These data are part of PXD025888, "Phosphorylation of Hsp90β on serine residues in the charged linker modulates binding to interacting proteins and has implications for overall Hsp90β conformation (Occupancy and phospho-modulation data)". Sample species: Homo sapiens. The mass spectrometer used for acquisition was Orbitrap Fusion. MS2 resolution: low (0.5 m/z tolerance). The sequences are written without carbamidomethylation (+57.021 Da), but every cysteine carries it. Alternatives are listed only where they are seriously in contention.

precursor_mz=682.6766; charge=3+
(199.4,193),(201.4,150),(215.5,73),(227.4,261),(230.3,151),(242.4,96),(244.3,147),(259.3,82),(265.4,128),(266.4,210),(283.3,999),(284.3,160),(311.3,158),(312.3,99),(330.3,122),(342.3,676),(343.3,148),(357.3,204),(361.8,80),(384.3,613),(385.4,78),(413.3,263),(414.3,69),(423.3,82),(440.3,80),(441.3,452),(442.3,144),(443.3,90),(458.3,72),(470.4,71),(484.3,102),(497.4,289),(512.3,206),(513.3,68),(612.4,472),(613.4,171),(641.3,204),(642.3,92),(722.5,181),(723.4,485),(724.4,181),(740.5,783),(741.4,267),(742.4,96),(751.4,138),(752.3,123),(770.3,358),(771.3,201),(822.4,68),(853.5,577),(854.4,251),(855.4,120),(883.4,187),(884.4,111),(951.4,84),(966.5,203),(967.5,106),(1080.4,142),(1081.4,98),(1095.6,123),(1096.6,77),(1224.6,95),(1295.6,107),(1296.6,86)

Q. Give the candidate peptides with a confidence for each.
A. FYPEDVAEELIQDITQK[Label:13C(6)15N(2)] (very strong)

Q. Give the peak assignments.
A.
283.3: y2
311.3: b2
384.3: y3
385.4: y3 iso1
497.4: y4
612.4: y5
613.4: y5 iso1
722.5: y6-H2O
723.4: y6-NH3 or a6
740.5: y6
741.4: y6 iso1
751.4: b6
822.4: b7
853.5: y7
854.4: y7 iso1
951.4: b8
966.5: y8
967.5: y8 iso1
1080.4: b9
1081.4: b9 iso1
1095.6: y9
1096.6: y9 iso1
1224.6: y10
1295.6: y11
1296.6: y11 iso1

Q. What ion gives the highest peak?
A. mz=283.3; ion=y2; description=the last 2 residues (QK), charge 1+

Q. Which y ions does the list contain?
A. y2, y3, y4, y5, y6, y7, y8, y9, y10 and y11.

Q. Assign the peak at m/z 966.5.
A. That's y8 at m/z 966.5, in other words the last 8 residues (LIQDITQK), charge 1+.